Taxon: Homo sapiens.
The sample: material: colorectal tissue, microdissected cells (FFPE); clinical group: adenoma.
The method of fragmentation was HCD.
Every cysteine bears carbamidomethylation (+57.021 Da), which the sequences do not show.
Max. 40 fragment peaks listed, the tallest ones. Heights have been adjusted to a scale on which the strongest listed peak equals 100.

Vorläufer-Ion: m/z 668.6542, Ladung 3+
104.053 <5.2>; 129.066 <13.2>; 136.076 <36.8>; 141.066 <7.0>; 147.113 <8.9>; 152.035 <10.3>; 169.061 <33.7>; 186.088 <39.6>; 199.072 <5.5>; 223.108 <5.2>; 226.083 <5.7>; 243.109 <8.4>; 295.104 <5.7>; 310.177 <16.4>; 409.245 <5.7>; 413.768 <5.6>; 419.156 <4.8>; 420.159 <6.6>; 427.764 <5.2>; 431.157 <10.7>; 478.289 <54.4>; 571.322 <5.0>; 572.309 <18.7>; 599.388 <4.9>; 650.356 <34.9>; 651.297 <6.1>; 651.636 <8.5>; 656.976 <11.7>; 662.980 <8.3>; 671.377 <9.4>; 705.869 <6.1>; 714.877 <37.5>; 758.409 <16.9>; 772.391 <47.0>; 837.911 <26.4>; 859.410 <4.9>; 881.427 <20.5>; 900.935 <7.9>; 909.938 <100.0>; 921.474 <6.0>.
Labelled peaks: 599.388 y5, 413.768 y7²⁺ +RA, 478.289 y8²⁺ +E, 571.322 y10²⁺ +AD, 650.356 y12²⁺ +GT, 714.877 y13²⁺ +E, 772.391 y14²⁺ +D, 837.911 y15²⁺ +M, 881.427 y16²⁺ +S, 909.938 y17²⁺ +G, 186.088 b2 +GQ, 243.109 b3 +G, 705.869 y13-H2O²⁺, 900.935 y17-H2O²⁺, 169.061 b2-NH3, 226.083 b3-NH3, 662.980 precursor-NH3³⁺, 104.053 immonium M
Top candidate: GQGSMDEGTADERAPLIRT
Probability: 0.99
Not ruled out: none
PTMs: none
Molecular formula: C80H134N26O32S
Precursor mass error: +1.5 ppm
Bond coverage: 10 of 18
Protein: Lysosome membrane protein 2 (SCARB2, Q14108)
Protein's organism: Homo sapiens
Observed mass: 2002.941 Da
Residues whose order the peaks leave open: G1-Q2, G8-T9, A10-D11, R13-A14, P15-T19